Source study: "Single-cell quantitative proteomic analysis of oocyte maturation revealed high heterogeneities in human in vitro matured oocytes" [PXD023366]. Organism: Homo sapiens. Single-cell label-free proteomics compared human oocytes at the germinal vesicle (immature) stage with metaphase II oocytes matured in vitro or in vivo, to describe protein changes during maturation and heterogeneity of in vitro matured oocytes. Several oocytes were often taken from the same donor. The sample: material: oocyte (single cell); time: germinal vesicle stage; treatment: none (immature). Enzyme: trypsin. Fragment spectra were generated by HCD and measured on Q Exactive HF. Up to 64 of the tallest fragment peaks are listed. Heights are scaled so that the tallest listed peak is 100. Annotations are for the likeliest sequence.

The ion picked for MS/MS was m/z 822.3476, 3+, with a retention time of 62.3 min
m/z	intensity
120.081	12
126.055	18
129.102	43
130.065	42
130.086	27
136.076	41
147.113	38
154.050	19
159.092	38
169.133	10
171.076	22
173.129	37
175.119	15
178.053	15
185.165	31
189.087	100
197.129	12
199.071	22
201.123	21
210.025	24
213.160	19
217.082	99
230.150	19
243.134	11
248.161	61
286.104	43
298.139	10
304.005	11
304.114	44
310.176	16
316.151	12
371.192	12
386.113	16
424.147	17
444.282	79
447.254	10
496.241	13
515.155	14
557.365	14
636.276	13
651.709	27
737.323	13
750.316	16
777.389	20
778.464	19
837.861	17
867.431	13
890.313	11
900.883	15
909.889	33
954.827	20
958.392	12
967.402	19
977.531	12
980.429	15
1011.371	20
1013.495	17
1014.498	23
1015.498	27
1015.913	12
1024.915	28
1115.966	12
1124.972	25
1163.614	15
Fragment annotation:
y1+ +K 147.11
y2+ +T 248.16
y4+ +PV 444.28
y5+ +L 557.37
y8+ +YQE 977.53
y9+ +W 1163.61
y13++ 837.86
y15++ +GS 909.89
y16++ +D 967.40
y17++ +D 1024.92
y19++ +SL 1124.97
y19+++ 750.32
b2+ +SE 217.08
b3+ +S 304.11
y1-H2O+ 129.10
y1-NH3+ 130.09
y2-H2O+ 230.15
y15-H2O++ 900.88
y16-H2O++ 958.39
y17-H2O++ 1015.91
y19-H2O++ 1115.97
b2-H2O+ 199.07
b3-H2O+ 286.10
a2+ 189.09
internal PV-CO 169.13
internal SL-CO 173.13
internal PV 197.13
internal SL 201.12
internal EL 243.13
internal SLD-H2O 298.14
internal SLD 316.15
internal QEL 371.19
imm(Y) 136.08
imm(W) 159.09
Putative peptide: SESLDDGSPC(cam)TDWYQELPVTK and a potassium ion in place of a proton (+37.956 Da), position not fixed by the fragments, good
Protein: NACHT, LRR and PYD domains-containing protein 13 (NLRP13, Q86W25) | Protein's organism: Homo sapiens | Observed mass: 2464.021 Da